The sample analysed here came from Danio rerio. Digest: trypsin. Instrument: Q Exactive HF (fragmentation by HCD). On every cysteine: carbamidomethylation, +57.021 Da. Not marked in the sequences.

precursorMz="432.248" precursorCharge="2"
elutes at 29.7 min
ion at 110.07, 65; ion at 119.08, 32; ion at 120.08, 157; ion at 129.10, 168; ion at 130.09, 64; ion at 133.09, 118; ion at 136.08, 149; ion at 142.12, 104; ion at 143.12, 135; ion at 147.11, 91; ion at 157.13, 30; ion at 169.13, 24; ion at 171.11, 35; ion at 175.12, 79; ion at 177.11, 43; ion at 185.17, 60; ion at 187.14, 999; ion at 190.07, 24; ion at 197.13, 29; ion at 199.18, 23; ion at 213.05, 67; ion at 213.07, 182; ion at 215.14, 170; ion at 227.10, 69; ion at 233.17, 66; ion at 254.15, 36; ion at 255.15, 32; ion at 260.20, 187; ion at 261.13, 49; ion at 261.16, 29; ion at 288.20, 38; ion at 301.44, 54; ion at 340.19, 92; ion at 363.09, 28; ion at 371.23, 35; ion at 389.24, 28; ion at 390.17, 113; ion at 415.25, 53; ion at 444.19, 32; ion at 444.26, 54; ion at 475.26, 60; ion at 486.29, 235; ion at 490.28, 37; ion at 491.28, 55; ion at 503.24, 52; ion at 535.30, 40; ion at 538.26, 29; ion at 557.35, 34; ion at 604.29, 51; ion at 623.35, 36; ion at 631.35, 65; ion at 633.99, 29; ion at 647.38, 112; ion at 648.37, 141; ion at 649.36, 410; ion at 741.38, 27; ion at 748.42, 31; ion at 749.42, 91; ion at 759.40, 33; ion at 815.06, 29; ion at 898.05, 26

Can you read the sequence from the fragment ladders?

The uncharged mass of the precursor at m/z 432.248 (2+) is 862.481 Da.

y ladder from the C-terminus, baseline water + proton = 19.018:
y1 147.11: +128.09 = K
y2 260.20: +113.09 = L/I
y3 389.24: +129.04 = E
y4 486.29: +97.05 = P
y5 649.36: +163.07 = Y
Beyond the last y ion, up to the whole peptide (MH+): 214.13 = a gap consistent with L/I + T

b series (read from the N-terminus; start 1.007, a proton):
b2 215.14: +214.13 = a gap consistent with L/I + T
b4 475.26: +260.12 = a gap consistent with L/I + M(+15.99), or P + Y
b5 604.29: +129.03 = E
The last b ion falls 241.19 short of MH+ minus water, which corresponds to a gap consistent with K + L/I

Together the steps give <214.13>YPELK, with each open stretch written as its mass. Mass does not tell L from I, so L stands for either.

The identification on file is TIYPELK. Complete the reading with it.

TI weighs 214.132, for the gap of 214.13.
The peptide's calculated mass is 862.480 Da.

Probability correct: 99%
Fragment ions: y1 (147.11); y2 (260.20); y3 (389.24); y4 (486.29); y5 (649.36); b2 (215.14); b4 (475.26); b5 (604.29); y1-H2O (129.10); y1-NH3 (130.09); y3-H2O (371.23); y5-H2O (631.35); b2-H2O (197.13); a2 (187.14); int. PE (227.10); int. YP (261.13); int. PEL (340.19); int. YPE (390.17); imm(Y) (136.08)